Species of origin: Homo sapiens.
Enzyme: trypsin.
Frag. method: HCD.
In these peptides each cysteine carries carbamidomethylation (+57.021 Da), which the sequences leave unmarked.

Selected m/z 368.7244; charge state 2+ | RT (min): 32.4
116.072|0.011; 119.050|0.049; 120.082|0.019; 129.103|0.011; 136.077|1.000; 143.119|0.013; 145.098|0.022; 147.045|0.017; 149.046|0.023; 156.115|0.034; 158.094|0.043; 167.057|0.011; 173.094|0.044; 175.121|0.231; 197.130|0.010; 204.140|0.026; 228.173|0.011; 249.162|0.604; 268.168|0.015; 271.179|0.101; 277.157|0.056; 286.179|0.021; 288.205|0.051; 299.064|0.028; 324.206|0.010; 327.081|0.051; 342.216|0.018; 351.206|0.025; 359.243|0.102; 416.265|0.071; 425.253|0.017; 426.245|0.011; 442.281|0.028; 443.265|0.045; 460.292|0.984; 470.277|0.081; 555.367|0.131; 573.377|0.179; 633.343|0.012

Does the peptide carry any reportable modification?
No, there is none to report.

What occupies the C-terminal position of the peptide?
Arginine, i.e. R.

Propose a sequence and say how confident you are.
YLTALR, 99%

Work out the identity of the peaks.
{"immonium Y": 136.077, "int(TA-CO)": 145.098, "y1-NH3": 158.094, "int(TA)": 173.094, "y1": 175.121, "a2": 249.162, "int(LTA-H2O)": 268.168, "y2-NH3": 271.179, "b2": 277.157, "int(LTA)": 286.179, "y2": 288.205, "y3-NH3": 342.216, "y3": 359.243, "y4-H2O": 442.281, "y4-NH3": 443.265, "y4": 460.292, "y5-H2O": 555.367, "y5": 573.377}

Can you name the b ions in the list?
b2.

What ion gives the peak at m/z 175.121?
The peak at m/z 175.121 is the ion y1, which here means the last residue (R), charge 1+.